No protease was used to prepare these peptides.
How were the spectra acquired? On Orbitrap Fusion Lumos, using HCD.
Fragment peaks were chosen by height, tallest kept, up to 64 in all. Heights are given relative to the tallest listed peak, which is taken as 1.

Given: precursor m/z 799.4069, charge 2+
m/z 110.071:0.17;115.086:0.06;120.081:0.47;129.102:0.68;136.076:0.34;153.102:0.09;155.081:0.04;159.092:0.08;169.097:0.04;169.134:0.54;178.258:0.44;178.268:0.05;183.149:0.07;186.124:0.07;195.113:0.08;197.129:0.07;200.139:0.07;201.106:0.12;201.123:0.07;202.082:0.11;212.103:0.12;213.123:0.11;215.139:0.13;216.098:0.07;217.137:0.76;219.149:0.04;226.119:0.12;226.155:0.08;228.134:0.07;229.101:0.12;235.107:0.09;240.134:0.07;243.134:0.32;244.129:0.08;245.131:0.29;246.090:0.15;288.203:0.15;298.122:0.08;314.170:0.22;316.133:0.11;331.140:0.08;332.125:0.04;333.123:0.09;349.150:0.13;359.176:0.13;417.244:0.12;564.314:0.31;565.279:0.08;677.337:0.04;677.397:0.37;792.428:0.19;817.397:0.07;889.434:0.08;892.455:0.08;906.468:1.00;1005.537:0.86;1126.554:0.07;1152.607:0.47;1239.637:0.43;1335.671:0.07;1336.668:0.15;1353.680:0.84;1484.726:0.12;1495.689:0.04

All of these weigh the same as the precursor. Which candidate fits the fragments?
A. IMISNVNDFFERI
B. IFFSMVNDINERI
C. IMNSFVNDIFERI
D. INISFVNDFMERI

The answer is IMNSFVNDIFERI, option C.

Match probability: 0.99
Identified fragments: y7 (906.47) | y8 (1005.54) | y11 (1353.68) | a2 (217.14) | y9 (1152.61) | imm F (120.08) | y10 (1239.64) | y5 (677.40) | y4 (564.31) | b2 (245.13) | y6 (792.43) | y2 (288.20) | y11-NH3 (1336.67) | int MN (246.09) | b3 (359.18) | int NSF (349.15) | y3 (417.24) | y12 (1484.73) | int NS (202.08) | int SF (235.11) | int MNS (333.12) | int NSF-H2O (331.14) | y7-NH3 (889.43) | y11-H2O (1335.67) | y11(2+) (677.34)